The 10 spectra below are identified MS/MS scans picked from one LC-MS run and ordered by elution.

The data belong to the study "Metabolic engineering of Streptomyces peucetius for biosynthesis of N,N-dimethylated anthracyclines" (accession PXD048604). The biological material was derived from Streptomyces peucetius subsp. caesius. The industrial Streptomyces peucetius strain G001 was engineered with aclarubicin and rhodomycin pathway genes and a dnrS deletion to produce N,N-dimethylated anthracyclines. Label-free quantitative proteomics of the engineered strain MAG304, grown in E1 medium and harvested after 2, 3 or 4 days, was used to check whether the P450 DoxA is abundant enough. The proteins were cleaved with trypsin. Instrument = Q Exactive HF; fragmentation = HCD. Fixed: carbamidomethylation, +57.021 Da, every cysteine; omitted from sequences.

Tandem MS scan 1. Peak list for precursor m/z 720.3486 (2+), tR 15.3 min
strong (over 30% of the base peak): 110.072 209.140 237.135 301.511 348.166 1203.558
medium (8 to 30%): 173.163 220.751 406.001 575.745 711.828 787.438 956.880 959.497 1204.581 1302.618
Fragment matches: {"a2": 209.140, "imm H": 110.072, "b2": 237.135, "y11": 1203.558, "b3-H2O": 348.166, "y12": 1302.618, "y9": 959.497, "y7": 787.438, "p-NH3(2+)": 711.828}
Proposed peptide: HVEDGDRVEAGQK
Conf.: highly likely, 90%
Mods: none
Explained intensity: 72%
Bonds covered: 4 of 12
Neutral mass: 1438.683 Da

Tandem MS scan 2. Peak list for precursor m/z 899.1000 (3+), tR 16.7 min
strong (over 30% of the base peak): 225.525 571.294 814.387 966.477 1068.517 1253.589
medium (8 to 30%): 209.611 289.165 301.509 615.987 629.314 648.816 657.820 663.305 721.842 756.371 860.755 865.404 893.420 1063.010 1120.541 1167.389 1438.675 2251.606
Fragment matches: {"y11": 1068.517, "b10": 966.477, "y6": 571.294, "y13": 1253.589, "b17(2+)": 814.387, "y18(2+)": 865.404, "y15": 1438.675, "b12": 1120.541, "b14(2+)": 657.820, "y8": 756.371, "p-NH3(3+)": 893.420, "y3": 289.165, "b13(2+)": 629.314, "b22(2+)": 1063.010, "y27(3+)": 860.755, "b15(2+)": 721.842, "b14-H2O(2+)": 648.816}
Proposed peptide: DGAGRPVQGQPGHGQGQPSQGQPGQGGR
Conf.: highly likely, 90%
Mods: none
Explained intensity: 81%
Bonds covered: 10 of 27
Neutral mass: 2694.278 Da

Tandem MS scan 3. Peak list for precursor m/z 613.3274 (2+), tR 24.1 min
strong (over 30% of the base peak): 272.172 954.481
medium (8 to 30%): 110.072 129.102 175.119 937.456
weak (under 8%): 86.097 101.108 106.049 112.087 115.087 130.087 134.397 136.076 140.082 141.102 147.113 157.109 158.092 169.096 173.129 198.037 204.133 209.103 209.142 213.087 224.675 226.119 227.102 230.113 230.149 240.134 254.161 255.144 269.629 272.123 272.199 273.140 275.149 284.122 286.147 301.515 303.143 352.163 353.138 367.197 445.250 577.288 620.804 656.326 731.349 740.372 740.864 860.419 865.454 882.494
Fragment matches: {"y2": 272.172, "b8": 954.481, "y1": 175.119, "imm H": 110.072, "b8-NH3": 937.456, "y2-NH3": 255.144, "imm R-NH3": 112.087, "y2-H2O": 254.161, "b6": 740.372, "y1-H2O": 157.109, "y1-NH3": 158.092, "imm Y": 136.076, "int DP": 213.087, "int HVD": 352.163, "b2-NH3": 303.143}
Proposed peptide: RYPSVHVDPR
Conf.: highly likely, 90%
Mods: none
Explained intensity: 71%
Bonds covered: 3 of 9
Neutral mass: 1224.640 Da

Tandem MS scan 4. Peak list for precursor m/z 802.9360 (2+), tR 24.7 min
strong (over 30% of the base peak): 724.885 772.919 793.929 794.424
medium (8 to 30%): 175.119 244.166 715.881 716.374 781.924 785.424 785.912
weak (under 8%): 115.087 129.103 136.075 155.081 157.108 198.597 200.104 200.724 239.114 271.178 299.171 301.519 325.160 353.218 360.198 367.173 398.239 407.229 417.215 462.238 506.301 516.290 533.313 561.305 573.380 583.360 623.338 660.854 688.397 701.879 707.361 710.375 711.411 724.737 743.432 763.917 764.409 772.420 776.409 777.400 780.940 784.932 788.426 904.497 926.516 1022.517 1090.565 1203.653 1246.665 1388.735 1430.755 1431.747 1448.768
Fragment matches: {"y13(2+)": 724.885, "p-NH3(2+)": 794.424, "p-H2O(2+)": 793.929, "y13-NH3(2+)": 716.374, "y1": 175.119, "b13(2+)": 715.881, "b5": 583.360, "y3": 360.198, "y1-H2O": 157.108, "y9": 1022.517, "y13-NH3": 1431.747, "b13": 1430.755, "y13": 1448.768, "b11(2+)": 623.338, "int QA": 200.104, "imm Y": 136.075, "b9": 926.516, "b13-NH3(2+)": 707.361, "b6": 711.411}
Proposed peptide: RAILEQASGYRGQR
Conf.: almost certain, 99%
Mods: none
Explained intensity: 58%
Bonds covered: 6 of 13
Neutral mass: 1603.857 Da

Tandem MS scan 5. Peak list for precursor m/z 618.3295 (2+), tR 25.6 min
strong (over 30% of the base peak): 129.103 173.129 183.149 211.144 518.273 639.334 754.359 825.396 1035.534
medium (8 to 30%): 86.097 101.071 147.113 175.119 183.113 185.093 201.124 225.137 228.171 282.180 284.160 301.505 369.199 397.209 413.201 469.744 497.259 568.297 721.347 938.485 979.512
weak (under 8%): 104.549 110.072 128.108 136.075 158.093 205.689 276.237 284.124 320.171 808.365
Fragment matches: {"y8": 825.396, "int PL-CO": 183.149, "a2": 173.129, "int PL": 211.144, "y7": 754.359, "y10(2+)": 518.273, "y10": 1035.534, "y6": 639.334, "y9": 938.485, "y1": 175.119, "int PLA": 282.180, "int PLAD": 397.209, "y3": 369.199, "y5": 568.297, "b2": 201.124, "b2-H2O": 183.113, "imm L/I": 86.097, "y9(2+)": 469.744, "y4": 497.259, "imm Q": 101.071, "y8(2+)": 413.201, "y8-NH3": 808.365, "y6(2+)": 320.171, "imm H": 110.072, "y1-NH3": 158.093}
Proposed peptide: TVPLADAAQGHR
Conf.: almost certain, 99%
Mods: none
Explained intensity: 78%
Bonds covered: 9 of 11
Neutral mass: 1234.644 Da

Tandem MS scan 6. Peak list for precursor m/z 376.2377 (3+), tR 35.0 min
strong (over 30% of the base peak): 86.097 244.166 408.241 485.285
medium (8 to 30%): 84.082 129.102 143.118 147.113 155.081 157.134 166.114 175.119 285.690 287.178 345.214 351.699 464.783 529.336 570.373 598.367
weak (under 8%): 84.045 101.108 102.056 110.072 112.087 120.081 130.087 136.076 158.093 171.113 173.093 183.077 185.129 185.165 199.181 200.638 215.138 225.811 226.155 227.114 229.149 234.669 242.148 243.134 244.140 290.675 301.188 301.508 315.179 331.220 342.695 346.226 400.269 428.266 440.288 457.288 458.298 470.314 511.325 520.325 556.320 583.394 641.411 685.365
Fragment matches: {"imm L/I": 86.097, "b5": 485.285, "y2": 244.166, "y5": 529.336, "y3": 345.214, "int LG-CO": 143.118, "int AL-CO": 157.134, "a3": 287.178, "y1": 147.113, "b6": 598.367, "a6": 570.373, "y1-H2O": 129.102, "imm K-NH3": 84.082, "a5": 457.288, "int AL": 185.129, "int LG": 171.113, "y4": 458.298, "y2-H2O": 226.155, "y1-NH3": 130.087, "y4-H2O": 440.288, "b2": 244.140, "b2-NH3": 227.114, "a4": 400.269, "int LT": 215.138, "y5-H2O": 511.325, "b4": 428.266, "int ALG": 242.148, "imm R-NH3": 112.087, "b3": 315.179, "imm K": 101.108, "b3(2+)": 158.093}
Proposed peptide: SRALGIALTPK
Conf.: almost certain, 99%
Mods: none
Explained intensity: 64%
Bonds covered: 9 of 10
Neutral mass: 1125.691 Da

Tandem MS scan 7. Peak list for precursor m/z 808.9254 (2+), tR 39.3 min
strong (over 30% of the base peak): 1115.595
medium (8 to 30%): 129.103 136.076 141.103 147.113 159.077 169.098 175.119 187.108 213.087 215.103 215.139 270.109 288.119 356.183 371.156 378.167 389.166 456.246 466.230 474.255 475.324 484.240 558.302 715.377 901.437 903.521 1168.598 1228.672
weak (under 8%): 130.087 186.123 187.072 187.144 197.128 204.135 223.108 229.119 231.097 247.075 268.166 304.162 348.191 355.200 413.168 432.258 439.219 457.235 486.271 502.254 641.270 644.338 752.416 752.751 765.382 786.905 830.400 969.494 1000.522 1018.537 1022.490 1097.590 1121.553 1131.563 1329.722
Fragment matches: {"y10": 1115.595, "b3": 288.119, "b4-H2O": 371.156, "y1-H2O": 129.103, "b2": 159.077, "b4": 389.166, "int PD": 213.087, "b5-H2O": 484.240, "y10(2+)": 558.302, "b3-H2O": 270.109, "y4": 475.324, "y11": 1228.672, "y8": 903.521, "int TL": 215.139, "y1": 147.113, "a5": 474.255, "y9-H2O": 1000.522, "int TL-CO": 187.144, "int ET": 231.097, "y9": 1018.537, "b5": 502.254, "y10-H2O": 1097.590, "int GE": 187.072, "int PDAE": 413.168, "int LD": 229.119, "y1-NH3": 130.087, "int TL-H2O": 197.128, "y12": 1329.722}
Proposed peptide: TGETLPDAELDSLKK
Conf.: almost certain, 99%
Mods: none
Explained intensity: 54%
Bonds covered: 8 of 14
Neutral mass: 1615.836 Da

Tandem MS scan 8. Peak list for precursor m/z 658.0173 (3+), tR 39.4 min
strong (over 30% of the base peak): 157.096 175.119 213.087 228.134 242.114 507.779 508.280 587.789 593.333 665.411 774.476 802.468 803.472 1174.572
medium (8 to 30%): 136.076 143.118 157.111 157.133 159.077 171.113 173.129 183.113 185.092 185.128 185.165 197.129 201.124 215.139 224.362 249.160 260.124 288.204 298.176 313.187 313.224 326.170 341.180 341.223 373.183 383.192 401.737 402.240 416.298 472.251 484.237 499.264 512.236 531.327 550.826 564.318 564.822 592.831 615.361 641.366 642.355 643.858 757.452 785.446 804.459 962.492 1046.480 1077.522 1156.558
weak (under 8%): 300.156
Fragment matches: {"y11": 1174.572, "b3": 228.134, "b2": 157.096, "y11(2+)": 587.789, "int TGT-H2O": 242.114, "y9": 962.492, "y3": 416.298, "int TGT": 260.124, "b4": 341.223, "a4": 313.224, "y10": 1077.522, "y11-H2O": 1156.558, "int TVP": 298.176, "y4": 531.327}
Proposed peptide: GVALVTGTVPDGTSADDLRK
Conf.: highly likely, 90%
Mods: none
Explained intensity: 28%
Bonds covered: 8 of 19
Neutral mass: 1971.030 Da

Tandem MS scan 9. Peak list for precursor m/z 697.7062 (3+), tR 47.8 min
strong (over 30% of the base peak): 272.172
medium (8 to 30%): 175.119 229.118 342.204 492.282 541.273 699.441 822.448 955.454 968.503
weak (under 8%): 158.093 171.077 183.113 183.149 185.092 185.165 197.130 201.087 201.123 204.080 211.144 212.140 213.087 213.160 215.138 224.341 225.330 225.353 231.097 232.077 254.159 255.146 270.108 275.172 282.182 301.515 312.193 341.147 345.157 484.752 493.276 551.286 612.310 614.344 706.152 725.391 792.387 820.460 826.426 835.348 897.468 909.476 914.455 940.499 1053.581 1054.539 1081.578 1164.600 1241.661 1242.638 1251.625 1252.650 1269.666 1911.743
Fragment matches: {"y2": 272.172, "b9": 968.503, "y1": 175.119, "y8": 822.448, "y5": 541.273, "int PL": 211.144, "int PL-CO": 183.149, "b10": 1081.578, "y6": 612.310, "int PLA": 282.182, "b7": 826.426, "int PLAPGD": 551.286, "int PGD": 270.108, "b12": 1269.666, "y2-NH3": 255.146, "a9": 940.499, "b8": 897.468, "b2": 232.077, "y9": 909.476, "b5": 614.344, "y7": 725.391, "a12": 1241.661, "int PD": 213.087, "int APGD": 341.147, "int LT-H2O": 197.130, "b3": 345.157, "y1-NH3": 158.093, "b9(2+)": 484.752, "b12-NH3": 1252.650, "a2": 204.080, "int SP": 185.092, "int LT": 215.138}
Proposed peptide: ACLIRPDAALTSPLAPGDPR
Conf.: almost certain, 99%
Mods: only the fixed ones
Explained intensity: 66%
Bonds covered: 14 of 19
Neutral mass: 2090.097 Da

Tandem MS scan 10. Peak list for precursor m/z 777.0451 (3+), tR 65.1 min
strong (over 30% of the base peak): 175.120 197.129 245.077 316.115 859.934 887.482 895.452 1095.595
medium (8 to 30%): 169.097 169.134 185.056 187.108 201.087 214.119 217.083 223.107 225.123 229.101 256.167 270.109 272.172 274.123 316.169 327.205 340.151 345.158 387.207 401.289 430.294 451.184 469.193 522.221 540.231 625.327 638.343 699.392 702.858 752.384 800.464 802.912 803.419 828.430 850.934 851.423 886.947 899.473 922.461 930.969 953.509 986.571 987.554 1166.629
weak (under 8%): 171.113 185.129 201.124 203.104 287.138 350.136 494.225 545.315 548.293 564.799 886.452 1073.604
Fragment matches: {"y15(2+)": 895.452, "y1": 175.120, "a2": 197.129, "int DEA": 316.115, "y14(2+)": 859.934, "b3": 340.151, "y16(2+)": 930.969, "b4": 469.193, "b2": 225.123, "y13(2+) isotope": 803.419, "y12(2+)": 752.384, "y14-NH3(2+)": 851.423, "y11(2+)": 702.858, "y15-NH3(2+)": 886.947, "y13(2+)": 802.912, "b5": 540.231, "y16-NH3(2+)": 922.461, "y14-H2O(2+)": 850.934, "b4-H2O": 451.184, "b5-H2O": 522.221, "y4": 545.315, "y15-H2O(2+)": 886.452, "y9(2+)": 564.799}
Proposed peptide: [-17.0265]-QIDEAANTVEFFVHAEDVRR
Conf.: almost certain, 99%
Mods: cyclisation to pyroglutamate on the N-terminus
Explained intensity: 41%
Bonds covered: 11 of 19
Neutral mass: 2328.113 Da
Probably mixed in: AAMLAPVAEWLQPR (2+), giving y2 272.172, b3 274.123, b4 387.207, y5 699.392, y7 899.473, y9 1095.595, y10 1166.629